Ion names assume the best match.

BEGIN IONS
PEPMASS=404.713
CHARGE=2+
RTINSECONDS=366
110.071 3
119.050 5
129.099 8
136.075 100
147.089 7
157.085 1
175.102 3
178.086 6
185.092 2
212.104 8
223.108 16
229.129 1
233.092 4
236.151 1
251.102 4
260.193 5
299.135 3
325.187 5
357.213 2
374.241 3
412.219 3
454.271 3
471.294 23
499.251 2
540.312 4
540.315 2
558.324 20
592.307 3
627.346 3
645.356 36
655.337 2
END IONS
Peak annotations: 260.193 y2 +LK | 374.241 y3 +N | 471.294 y4 +P | 236.151 y4²⁺ | 558.324 y5 +S | 645.356 y6 +S | 251.102 b2 +YS | 357.213 y3-NH3 | 454.271 y4-NH3 | 540.315 y5-H2O | 627.346 y6-H2O | 233.092 b2-H2O | 223.108 a2 | 185.092 internal SP | 212.104 internal PN | 299.135 internal SPN | 325.187 internal PNL | 412.219 internal SPNL | 136.075 immonium Y
Candidate: YSSPNLK (99%)
Mods: none
Chemical formula: C36H57N9O12
Calculated mass: 807.4127 Da
Matched intensity: 84%
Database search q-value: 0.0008
Measured neutral mass: 807.411 Da
Residues whose order the peaks leave open: L6-K7

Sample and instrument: The proteins underwent trypsin digestion.